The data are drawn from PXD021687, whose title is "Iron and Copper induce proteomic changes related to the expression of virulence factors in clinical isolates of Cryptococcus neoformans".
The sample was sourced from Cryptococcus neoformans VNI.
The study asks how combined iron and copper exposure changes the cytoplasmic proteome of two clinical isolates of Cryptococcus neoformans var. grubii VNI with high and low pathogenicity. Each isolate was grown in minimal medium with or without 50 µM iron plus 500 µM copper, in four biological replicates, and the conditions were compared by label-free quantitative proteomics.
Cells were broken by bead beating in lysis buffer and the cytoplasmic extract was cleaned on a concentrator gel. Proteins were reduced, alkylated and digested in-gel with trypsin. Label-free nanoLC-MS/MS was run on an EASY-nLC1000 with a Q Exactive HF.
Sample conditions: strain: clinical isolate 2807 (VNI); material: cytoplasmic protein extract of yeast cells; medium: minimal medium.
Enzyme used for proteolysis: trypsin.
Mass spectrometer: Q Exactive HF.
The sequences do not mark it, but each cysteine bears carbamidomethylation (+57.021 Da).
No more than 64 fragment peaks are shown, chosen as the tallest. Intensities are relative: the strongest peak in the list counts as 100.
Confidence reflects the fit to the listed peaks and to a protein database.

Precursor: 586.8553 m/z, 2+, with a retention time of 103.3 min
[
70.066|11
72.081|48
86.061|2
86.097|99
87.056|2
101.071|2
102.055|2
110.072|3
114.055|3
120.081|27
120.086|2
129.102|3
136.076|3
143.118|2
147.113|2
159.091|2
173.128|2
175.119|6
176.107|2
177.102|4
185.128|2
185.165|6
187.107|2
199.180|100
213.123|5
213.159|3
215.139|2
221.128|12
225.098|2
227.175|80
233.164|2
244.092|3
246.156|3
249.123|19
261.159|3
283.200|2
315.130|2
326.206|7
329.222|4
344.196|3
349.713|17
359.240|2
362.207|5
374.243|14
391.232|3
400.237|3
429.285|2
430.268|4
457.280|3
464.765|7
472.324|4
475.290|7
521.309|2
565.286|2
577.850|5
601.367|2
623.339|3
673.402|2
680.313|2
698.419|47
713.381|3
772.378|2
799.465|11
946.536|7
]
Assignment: LLFTPEIIAR (prob. 99%)
Molecular formula: C56H93N13O14 | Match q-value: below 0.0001 | Source protein: Transmembrane protein (CNAG_01824, J9W1P9) | Location: 1254-1263 | Taxon: Cryptococcus neoformans | Precursor neutral mass: 1171.696 Da | Stretches of unproven order: none
Labelled peaks:
ion	m/z
a2	199.180
L/I immonium	86.097
b2	227.175
y6	698.419
F immonium	120.081
internal-FT	249.123
y6^2+	349.713
b3	374.243
internal-FT-CO	221.128
P immonium	70.066
y7	799.465
b4	475.290
y8-H2O^2+	464.765
y8	946.536
y1	175.119
internal-LFT	362.207
precursor-H2O^2+	577.850
y4	472.324
b4-H2O	457.280
internal-LF	261.159
y2	246.156
y7^2+	400.237
y7-H2O^2+	391.232
internal-LFT-H2O	344.196
internal-IA	185.128
E immonium	102.055
internal-LF-CO	233.164
y3	359.240
y9-H2O^2+	521.309
y5	601.367